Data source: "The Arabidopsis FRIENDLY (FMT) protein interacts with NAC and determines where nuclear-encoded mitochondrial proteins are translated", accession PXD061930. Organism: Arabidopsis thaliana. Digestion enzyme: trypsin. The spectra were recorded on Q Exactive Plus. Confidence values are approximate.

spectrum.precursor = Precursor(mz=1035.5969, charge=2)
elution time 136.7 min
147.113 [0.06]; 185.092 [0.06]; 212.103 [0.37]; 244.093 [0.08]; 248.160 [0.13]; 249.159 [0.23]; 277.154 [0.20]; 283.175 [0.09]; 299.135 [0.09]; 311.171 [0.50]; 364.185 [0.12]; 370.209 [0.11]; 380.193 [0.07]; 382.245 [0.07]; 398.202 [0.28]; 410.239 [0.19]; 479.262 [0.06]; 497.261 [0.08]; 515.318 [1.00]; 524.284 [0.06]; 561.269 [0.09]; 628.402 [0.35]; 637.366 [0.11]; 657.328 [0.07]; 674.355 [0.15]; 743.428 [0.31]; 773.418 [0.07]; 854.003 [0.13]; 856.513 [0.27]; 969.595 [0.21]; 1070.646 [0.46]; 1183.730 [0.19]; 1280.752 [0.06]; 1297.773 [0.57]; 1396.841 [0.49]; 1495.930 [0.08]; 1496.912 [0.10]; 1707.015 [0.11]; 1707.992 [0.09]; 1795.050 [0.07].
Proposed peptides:
1. IYSPNVVNLTLIDLPGLTK 0.99
Monoisotopic mass: 2069.1772 Da | Matched intensity: 87% | Measured neutral mass: 2069.179 Da | Order not fixed by the main ion series: I1-Y2, P4-V6, P15-L17
Peak assignments: [(147.113, "y1+"), (185.092, "internal-SP"), (212.103, "internal-PN"), (248.160, "y2+"), (249.159, "a2+"), (277.154, "b2+"), (299.135, "internal-SPN"), (311.171, "internal-PNV"), (364.185, "b3+"), (398.202, "internal-SPNV"), (410.239, "internal-PNVV"), (515.318, "y5+"), (524.284, "internal-PNVVN"), (628.402, "y6+"), (637.366, "internal-PNVVNL"), (657.328, "b6-NH3+"), (674.355, "b6+"), (743.428, "y7+"), (773.418, "b7+"), (854.003, "y16++"), (856.513, "y8+"), (969.595, "y9+"), (1070.646, "y10+"), (1183.730, "y11+"), (1280.752, "y12-NH3+"), (1297.773, "y12+"), (1396.841, "y13+"), (1707.015, "y16+")]